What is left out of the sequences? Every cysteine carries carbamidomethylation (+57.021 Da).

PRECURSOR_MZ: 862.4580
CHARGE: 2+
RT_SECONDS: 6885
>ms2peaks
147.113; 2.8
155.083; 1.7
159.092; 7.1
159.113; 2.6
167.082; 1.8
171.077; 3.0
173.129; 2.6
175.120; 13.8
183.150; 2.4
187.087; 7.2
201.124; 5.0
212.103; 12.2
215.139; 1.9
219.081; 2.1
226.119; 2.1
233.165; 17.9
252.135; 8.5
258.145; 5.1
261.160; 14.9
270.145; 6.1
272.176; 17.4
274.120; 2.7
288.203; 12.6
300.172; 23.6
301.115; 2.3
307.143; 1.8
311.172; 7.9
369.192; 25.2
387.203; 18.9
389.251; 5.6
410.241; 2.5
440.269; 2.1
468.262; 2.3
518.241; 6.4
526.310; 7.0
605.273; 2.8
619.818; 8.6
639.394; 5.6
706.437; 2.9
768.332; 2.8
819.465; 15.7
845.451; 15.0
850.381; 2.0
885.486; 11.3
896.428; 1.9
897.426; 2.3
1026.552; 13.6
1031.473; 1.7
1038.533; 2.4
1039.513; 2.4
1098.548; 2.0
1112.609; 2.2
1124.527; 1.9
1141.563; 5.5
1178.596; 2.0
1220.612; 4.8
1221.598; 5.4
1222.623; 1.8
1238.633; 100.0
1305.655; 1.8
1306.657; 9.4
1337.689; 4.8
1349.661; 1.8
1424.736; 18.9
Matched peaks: 175.12 (y1 +R) | 288.20 (y2 +L) | 389.25 (y3 +T) | 526.31 (y4 +H) | 639.39 (y5 +L) | 1026.55 (y8 +CNL) | 1238.63 (y10 +PD) | 619.82 (y10^2) | 1337.69 (y11 +V) | 1424.74 (y12 +S) | 300.17 (b2 +LW) | 387.20 (b3 +S) | 1220.61 (y10-H2O) | 1221.60 (y10-NH3) | 369.19 (b3-H2O) | 468.26 (b4-H2O) | 272.18 (a2) | 215.14 (int. TL) | 274.12 (int. WS) | 159.09 (W immonium)
Proposed peptides:
- LWSVPDCNLLHTLR [near certain, 99%]
Modified residues: only the fixed ones
Chemical formula: C77H122N22O21S
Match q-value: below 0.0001
Protein: U4/U6 small nuclear ribonucleoprotein Prp4 (PRPF4, O43172)
Position in protein: 257-270
Observed mass: 1722.901 Da

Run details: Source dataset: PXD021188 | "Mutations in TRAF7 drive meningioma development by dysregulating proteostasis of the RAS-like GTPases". Sample species: Homo sapiens. The protease used was trypsin. The experiment used Q Exactive HF as its mass spectrometer.